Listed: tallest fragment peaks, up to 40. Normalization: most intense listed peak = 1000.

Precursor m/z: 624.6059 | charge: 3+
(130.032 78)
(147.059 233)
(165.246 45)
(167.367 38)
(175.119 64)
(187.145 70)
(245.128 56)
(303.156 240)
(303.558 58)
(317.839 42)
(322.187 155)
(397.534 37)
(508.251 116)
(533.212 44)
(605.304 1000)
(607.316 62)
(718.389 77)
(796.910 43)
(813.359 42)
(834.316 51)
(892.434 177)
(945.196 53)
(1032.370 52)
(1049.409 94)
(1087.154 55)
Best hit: QFTC[Propionamide]ENGEC[Propionamide]IPGEFR
Confidence: fairly confident, 90%
Close rivals: nothing close
PTMs: propionamide on C4 and propionamide on C9
Formula: C79H118N22O27S2
Monoisotopic mass: 1870.7978 Da
Intensity explained: 65%
Backbone bonds with an ion: 6 of 14
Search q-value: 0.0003
Protein: Low-density lipoprotein receptor-related protein 2 (LRP2, F1N6H1)
Protein's organism: Bos taurus
Stretches of unproven order: Q1-E8, G12-E13
Identified fragments:
(130.032 78) ?
(147.059 233) ?
(165.246 45) ?
(167.367 38) ?
(175.119 64) y(1)
(187.145 70) ?
(245.128 56) ?
(303.156 240) y(5)++
(303.558 58) ?
(317.839 42) ?
(322.187 155) y(2)
(397.534 37) ?
(508.251 116) y(4)
(533.212 44) b(4)-H2O
(605.304 1000) y(5)
(607.316 62) ?
(718.389 77) y(6)
(796.910 43) ?
(813.359 42) ?
(834.316 51) b(7)-NH3
(892.434 177) y(7)
(945.196 53) ?
(1032.370 52) ?
(1049.409 94) ?
(1087.154 55) ?

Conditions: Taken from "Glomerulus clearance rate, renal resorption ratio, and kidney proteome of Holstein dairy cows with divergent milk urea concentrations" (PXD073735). The sample was obtained from Bos taurus. Sample details: strain: German Holstein; material: kidney cortex and medulla; medium: total mixed ration, 15% crude protein. The protein sample was treated with trypsin for digestion. The data come from Q Exactive HF.